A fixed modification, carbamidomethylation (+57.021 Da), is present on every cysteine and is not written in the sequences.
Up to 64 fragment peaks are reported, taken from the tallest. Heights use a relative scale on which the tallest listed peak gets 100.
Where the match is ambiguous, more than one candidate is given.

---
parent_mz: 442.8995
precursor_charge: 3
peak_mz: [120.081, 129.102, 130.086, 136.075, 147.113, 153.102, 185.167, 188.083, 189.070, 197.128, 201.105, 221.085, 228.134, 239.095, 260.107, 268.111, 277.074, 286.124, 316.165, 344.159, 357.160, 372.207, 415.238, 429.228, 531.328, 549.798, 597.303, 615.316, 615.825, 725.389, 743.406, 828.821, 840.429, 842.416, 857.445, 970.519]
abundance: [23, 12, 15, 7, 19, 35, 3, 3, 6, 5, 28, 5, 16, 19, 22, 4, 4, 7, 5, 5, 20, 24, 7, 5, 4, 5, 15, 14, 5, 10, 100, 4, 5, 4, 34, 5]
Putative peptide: PMGALNPDRLDK
Conf.: confident, 99%
Competing matches: none
Monoisotopic mass: 1325.6762 Da
Mass error: +0.4 ppm
Backbone bonds with an ion: 8 of 11
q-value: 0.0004
Taxon: Trichoplusia ni
Annotated peaks: y6 at 743.406, y7 at 857.445, a2 at 201.105, y6++ at 372.207, int. MGA at 260.107, b4 at 357.160, y1 at 147.113, int. LN at 228.134, y1-NH3 at 130.086, int. PDRLD at 597.303, y11++ at 615.316, y1-H2O at 129.102, y6-H2O at 725.389, b3 at 286.124, int. MG at 189.070, y8 at 970.519, y10++ at 549.798, y7++ at 429.228, y7-NH3 at 840.429, y4 at 531.328, b3-H2O at 268.111

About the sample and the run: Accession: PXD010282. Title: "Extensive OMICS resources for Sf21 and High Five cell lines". Organisms in this study: Spodoptera frugiperda and Trichoplusia ni. Digestion of the proteins employed trypsin. Charge deconvolution was applied to those fragments whose charge was readable.